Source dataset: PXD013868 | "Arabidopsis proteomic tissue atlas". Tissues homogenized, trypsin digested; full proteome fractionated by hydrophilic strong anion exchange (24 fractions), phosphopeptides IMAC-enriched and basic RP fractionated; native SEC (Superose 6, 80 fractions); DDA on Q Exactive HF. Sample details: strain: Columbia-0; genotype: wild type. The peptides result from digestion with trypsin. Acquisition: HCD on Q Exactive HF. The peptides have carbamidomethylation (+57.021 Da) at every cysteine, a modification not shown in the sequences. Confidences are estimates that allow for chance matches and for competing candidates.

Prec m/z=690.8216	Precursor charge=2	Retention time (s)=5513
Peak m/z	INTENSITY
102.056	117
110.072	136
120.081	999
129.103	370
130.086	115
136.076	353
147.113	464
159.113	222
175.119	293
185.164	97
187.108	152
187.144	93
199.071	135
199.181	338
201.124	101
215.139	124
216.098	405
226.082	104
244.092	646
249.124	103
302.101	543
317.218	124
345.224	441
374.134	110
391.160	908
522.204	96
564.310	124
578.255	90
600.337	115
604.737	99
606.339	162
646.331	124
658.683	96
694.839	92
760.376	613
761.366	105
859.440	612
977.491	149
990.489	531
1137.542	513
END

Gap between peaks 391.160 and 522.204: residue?
The observed gap, 131.044, agrees with the residue mass of methionine (M), 131.040.

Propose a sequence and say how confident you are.
NEFMVNWDGLR, probability 0.99

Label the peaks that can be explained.
102.056 imm E
120.081 imm F
175.119 y1
216.098 a2
226.082 b2-H2O
244.092 b2
345.224 y3
374.134 b3-NH3
391.160 b3
522.204 b4
646.331 y5
760.376 y6
859.440 y7
990.489 y8
1137.542 y9

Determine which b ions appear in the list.
b2, b3 and b4.

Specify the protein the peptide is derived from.
AAA+ ATPase domain-containing protein (At4g02480, A0A178UYB6), residues 1087 to 1097 (shared; other genes: 3).

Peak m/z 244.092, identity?
The ion b2 accounts for m/z 244.092: the first 2 residues (NE), charge 1+.